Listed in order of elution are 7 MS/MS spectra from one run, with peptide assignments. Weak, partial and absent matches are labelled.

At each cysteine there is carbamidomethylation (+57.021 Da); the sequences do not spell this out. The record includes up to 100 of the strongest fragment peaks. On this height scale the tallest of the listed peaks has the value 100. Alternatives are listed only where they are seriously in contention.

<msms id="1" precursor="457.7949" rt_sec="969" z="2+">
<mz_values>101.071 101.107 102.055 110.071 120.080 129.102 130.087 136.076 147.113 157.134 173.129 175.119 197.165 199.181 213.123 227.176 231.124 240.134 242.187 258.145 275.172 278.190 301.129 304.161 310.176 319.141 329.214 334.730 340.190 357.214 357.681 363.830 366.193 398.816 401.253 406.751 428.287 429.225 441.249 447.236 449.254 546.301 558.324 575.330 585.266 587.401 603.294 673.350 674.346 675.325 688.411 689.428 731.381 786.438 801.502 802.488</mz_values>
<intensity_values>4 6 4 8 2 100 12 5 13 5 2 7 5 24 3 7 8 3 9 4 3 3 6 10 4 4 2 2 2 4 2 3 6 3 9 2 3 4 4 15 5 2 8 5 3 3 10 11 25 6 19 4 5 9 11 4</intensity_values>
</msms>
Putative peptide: ILLKHYK
How sure: fairly confident, 95%
Theoretical neutral mass: 913.5749 Da
Matched intensity: 54%
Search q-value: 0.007
Observed mass: 913.575 Da
Peak annotations:
101.107,imm K
110.071,imm H
129.102,y1-H2O
130.087,y1-NH3
136.076,imm Y
147.113,y1
199.181,a2
227.176,b2
310.176,y2
401.253,y6++
429.225,y3-H2O
447.236,y3
575.330,y4
587.401,b5-H2O
688.411,y5
801.502,y6

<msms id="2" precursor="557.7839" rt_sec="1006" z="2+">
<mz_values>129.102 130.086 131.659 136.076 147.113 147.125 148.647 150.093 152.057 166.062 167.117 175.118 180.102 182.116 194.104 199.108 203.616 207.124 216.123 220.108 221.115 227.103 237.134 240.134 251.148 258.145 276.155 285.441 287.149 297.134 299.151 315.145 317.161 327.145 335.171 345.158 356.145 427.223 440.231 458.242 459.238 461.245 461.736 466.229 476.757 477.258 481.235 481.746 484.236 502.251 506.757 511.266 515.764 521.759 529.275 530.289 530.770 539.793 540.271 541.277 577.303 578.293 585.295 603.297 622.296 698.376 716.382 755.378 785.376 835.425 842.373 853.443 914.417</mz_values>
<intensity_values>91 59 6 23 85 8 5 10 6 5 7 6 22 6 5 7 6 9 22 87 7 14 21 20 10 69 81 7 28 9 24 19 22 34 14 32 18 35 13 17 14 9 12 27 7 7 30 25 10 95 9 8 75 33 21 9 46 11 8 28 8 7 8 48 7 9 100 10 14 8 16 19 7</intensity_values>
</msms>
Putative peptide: no peptide assigned
Observed mass: 1113.553 Da

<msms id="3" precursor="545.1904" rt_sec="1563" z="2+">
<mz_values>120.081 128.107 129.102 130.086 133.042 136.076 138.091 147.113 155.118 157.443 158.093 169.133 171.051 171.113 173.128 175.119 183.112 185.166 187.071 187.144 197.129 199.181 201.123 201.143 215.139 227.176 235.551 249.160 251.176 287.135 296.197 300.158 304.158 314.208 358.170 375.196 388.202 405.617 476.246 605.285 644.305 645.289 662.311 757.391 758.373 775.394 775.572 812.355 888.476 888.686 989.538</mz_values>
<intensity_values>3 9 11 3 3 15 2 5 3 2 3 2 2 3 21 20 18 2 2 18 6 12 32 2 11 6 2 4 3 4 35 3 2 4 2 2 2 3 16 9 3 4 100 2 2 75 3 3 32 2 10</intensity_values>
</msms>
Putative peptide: no reliable match
Observed mass: 1088.366 Da

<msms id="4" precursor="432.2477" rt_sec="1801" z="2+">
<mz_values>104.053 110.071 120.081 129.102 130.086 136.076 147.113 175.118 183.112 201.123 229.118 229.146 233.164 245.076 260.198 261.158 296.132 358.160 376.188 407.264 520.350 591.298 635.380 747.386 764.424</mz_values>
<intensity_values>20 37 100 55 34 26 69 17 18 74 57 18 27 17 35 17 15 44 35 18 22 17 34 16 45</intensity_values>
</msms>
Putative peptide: VEDIFIK
How sure: tentative, 60%
Not ruled out: LDDLFLK, doubtful, 35%
Observed mass: 862.481 Da
Peak annotations (first sequence):
120.081,imm F
129.102,y1-H2O
130.086,y1-NH3
147.113,y1
201.123,a2
229.118,b2
233.164,int IF-CO
245.076,int ED
260.198,y2
261.158,int IF
358.160,int EDI
376.188,int DIF
407.264,y3
520.350,y4
635.380,y5
747.386,y6-NH3
764.424,y6

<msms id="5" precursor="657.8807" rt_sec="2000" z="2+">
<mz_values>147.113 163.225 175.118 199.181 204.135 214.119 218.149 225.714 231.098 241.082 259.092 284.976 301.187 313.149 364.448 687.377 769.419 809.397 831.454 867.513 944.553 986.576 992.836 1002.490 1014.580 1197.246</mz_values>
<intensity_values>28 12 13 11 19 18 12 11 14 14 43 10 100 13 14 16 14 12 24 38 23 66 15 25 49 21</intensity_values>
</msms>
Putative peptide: RGDIVGIVGFPGK
How sure: leaning, 80%
Not ruled out: something else, doubtful, 20%
Observed mass: 1313.747 Da
Peak annotations:
147.113,y1
204.135,y2
301.187,y3
867.513,b9
1014.580,b10

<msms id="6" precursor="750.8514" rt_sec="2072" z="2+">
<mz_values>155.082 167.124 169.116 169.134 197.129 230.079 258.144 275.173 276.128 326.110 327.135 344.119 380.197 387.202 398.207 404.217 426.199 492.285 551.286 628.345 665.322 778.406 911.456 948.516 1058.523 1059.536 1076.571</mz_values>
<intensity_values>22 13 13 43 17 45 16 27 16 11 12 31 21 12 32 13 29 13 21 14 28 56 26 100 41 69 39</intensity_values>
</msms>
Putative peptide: NDNVFSSDTNLFK
How sure: fairly confident, 90%
Theoretical neutral mass: 1499.6892 Da
Matched intensity: 20%
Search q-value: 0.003
Observed mass: 1499.688 Da
Peak annotations:
230.079,b2
326.110,b3-H2O
344.119,b3
911.456,y8
1058.523,y9
Probable co-eluting peptide: GDGPVQGIINFEQK (2+), giving y2 275.173, y3 404.217, b5 426.199, y4 551.286, y5 665.322, y6 778.406, y8 948.516, y9 1076.571

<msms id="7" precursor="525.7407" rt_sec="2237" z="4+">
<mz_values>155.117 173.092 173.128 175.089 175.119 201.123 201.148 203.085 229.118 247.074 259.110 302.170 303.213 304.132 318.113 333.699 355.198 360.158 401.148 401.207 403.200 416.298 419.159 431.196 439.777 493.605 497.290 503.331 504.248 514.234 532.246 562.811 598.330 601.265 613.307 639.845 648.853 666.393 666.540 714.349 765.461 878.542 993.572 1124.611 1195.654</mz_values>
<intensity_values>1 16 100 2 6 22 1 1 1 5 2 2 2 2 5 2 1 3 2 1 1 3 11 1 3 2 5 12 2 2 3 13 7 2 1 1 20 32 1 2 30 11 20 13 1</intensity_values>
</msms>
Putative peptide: no confident match
Observed mass: 2098.934 Da

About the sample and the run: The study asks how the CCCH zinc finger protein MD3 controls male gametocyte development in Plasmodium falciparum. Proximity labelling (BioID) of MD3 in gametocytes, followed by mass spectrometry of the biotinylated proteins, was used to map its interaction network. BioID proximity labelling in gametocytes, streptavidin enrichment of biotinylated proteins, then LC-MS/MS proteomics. Experimental condition: organism: Plasmodium falciparum. Protease used: trypsin. Precursors were fragmented using HCD.